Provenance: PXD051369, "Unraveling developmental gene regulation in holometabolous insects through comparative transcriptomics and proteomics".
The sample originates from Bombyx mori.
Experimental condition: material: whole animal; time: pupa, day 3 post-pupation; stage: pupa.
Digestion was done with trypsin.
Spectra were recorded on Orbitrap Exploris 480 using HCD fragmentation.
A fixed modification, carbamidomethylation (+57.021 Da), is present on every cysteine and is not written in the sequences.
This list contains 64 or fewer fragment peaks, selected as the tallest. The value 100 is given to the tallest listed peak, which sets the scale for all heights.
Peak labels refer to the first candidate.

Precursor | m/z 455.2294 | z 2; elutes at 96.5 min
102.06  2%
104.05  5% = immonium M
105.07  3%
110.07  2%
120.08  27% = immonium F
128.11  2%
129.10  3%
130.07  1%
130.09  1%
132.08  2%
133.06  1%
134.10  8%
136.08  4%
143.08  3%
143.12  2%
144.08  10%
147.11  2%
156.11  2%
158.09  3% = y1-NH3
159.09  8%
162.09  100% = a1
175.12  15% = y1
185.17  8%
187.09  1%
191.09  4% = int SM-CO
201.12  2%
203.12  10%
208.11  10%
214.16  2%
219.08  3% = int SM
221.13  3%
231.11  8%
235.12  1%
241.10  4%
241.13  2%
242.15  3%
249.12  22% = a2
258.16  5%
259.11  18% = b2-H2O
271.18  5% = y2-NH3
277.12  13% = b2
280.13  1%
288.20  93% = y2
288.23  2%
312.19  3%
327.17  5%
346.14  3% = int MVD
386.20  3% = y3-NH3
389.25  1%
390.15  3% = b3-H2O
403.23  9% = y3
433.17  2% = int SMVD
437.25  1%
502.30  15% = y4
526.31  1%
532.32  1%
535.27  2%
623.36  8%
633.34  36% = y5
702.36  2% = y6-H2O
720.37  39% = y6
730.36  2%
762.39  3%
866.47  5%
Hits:
1) [+42.0106]-FSMVDIR, 0.85
2) other, 0.15
Modified residues: acetylation on the N-terminus | Formula: C40H64N10O12S | Matched intensity: 73% | Bonds covered: 6 of 6 | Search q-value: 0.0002 | From protein: Small ribosomal subunit protein uS9 (RpS16, Q5UAM6) | Position in protein: 68-74 | Residues the ladder does not order: none